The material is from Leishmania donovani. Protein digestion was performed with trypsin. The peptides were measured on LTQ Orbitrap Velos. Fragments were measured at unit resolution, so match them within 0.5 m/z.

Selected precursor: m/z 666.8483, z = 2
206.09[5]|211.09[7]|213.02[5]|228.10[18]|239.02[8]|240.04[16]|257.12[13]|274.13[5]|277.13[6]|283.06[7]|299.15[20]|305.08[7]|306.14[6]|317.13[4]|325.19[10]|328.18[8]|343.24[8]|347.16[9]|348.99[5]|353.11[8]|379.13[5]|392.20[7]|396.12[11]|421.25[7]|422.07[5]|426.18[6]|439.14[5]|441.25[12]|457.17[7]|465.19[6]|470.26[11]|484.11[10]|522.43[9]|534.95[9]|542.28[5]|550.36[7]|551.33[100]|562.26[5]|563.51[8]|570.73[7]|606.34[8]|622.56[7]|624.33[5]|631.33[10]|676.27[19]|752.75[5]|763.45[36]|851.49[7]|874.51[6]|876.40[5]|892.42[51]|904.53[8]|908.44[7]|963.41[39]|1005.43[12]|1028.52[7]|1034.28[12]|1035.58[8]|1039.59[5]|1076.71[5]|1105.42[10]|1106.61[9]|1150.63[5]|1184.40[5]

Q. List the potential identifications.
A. LNAAAESNSGLASK
Assignment confidence: 99%

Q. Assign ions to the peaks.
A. 305.08 y3; 562.26 y6; 676.27 y7; 763.45 y8; 892.42 y9; 963.41 y10; 1105.42 y12; 228.10 b2; 299.15 b3; 441.25 b5; 1028.52 b11; 457.17 y5-H2O; 211.09 b2-NH3; 353.11 b4-NH3; 542.28 a6

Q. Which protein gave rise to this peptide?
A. Superoxide dismutase (FeSODB2, Q71S91), residues 40 to 53; number of other genes with the same peptide: 1.

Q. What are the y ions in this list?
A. y3, y6, y7, y8, y9, y10 and y12.

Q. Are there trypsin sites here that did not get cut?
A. Count: 0.

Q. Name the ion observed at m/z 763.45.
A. You are looking at y8 at m/z 763.45, which corresponds to the last 8 residues (SNSGLASK), charge 1+.